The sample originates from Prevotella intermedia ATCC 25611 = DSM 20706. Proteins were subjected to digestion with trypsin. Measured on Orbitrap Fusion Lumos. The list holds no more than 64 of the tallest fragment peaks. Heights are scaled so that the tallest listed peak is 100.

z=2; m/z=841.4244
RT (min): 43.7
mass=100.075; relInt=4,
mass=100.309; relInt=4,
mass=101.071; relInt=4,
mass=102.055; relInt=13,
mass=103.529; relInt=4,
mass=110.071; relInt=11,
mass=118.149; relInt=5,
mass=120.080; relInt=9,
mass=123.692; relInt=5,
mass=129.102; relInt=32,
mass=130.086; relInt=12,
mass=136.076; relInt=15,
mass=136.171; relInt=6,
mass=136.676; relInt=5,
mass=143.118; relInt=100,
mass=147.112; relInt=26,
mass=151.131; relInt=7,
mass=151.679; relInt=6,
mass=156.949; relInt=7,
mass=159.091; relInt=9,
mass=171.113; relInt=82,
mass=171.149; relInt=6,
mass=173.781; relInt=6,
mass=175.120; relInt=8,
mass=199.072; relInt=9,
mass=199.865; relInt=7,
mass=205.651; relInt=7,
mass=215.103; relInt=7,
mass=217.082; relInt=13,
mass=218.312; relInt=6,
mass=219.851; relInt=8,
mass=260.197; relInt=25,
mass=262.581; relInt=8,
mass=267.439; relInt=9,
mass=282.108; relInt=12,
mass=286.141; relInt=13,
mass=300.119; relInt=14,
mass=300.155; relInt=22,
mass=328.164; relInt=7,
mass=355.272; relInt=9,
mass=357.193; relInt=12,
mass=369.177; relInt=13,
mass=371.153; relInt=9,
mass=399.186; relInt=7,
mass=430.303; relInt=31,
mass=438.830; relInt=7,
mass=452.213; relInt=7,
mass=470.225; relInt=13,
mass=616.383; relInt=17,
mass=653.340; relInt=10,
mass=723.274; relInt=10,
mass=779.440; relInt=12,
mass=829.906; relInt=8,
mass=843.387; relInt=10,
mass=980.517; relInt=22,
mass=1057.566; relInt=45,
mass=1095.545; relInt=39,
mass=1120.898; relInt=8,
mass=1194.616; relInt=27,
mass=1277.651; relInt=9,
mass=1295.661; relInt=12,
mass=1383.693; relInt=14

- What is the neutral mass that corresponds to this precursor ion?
  Multiplying (m/z − 1.00728) by 2 gives a neutral mass of 1680.834 Da.

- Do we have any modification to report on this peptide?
  Modifications to report: none.

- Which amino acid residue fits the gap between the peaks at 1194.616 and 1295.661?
  Measured gap 101.045 versus residue mass 101.048: a match to threonine (T).

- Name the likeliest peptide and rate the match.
  - AVESTVDSNYWGIIK | 99%

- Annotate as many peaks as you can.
  102.055  imm E
129.102  y1-H2O
130.086  y1-NH3
136.076  imm Y
143.118  a2
147.112  y1
159.091  imm W
171.113  b2
199.072  int(ES-H2O)
215.103  int(VD)
217.082  int(ES)
260.197  y2
300.155  b3
355.272  y3-H2O
357.193  int(WGI)
369.177  b4-H2O
430.303  y4
470.225  b5-H2O
616.383  y5
779.440  y6
980.517  y8
1095.545  y9
1194.616  y10
1277.651  y11-H2O
1295.661  y11

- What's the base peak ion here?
  m/z 143.118 is assigned as a2, that is, the first 2 residues (AV), charge 1+, minus CO.